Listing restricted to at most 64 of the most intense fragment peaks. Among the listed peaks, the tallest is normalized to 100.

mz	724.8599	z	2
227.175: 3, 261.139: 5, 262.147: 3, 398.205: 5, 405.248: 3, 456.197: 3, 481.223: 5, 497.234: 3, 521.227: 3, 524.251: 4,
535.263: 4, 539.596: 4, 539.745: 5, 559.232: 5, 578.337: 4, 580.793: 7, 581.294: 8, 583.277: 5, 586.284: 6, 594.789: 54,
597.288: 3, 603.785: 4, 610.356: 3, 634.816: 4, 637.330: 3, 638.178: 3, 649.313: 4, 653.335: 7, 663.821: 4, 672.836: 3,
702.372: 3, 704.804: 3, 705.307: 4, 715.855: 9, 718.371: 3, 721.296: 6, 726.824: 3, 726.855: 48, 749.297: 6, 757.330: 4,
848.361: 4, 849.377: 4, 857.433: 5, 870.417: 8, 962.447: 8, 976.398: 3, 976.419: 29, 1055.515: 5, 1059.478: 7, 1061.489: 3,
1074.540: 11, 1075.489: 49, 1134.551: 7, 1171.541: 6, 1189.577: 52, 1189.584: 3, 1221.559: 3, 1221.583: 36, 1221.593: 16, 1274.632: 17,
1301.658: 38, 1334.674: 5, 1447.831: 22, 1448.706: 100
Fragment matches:
610.356	y5
1134.551	y10
1221.583	y11 +S
1334.674	y12 +I
976.419	b9
1075.489	b10 +V
594.789	b11++ +L
1301.658	b12 +L
1171.541	b11-NH3
715.855	p-H2O++
1448.706	p
Call: NISGTNHDHVLLE [near certain]
Modified residues: none
Theoretical neutral mass: 1447.7056 Da
Precursor mass error: -0.2 ppm
Share of listed intensity explained: 47%
Bonds covered: 8 of 12
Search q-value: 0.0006
Species: Caulobacter vibrioides
Cleavage: one end was not made by the enzyme

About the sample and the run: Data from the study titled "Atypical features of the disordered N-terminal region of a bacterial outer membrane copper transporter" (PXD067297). Taxonomy: Caulobacter vibrioides NA1000. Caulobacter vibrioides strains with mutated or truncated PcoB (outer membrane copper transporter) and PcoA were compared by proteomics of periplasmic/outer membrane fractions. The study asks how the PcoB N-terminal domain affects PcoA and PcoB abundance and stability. Experimental condition: strain: NA1000; medium: PYE. The peptides come from proteins digested with trypsin. Data acquired on timsTOF Pro.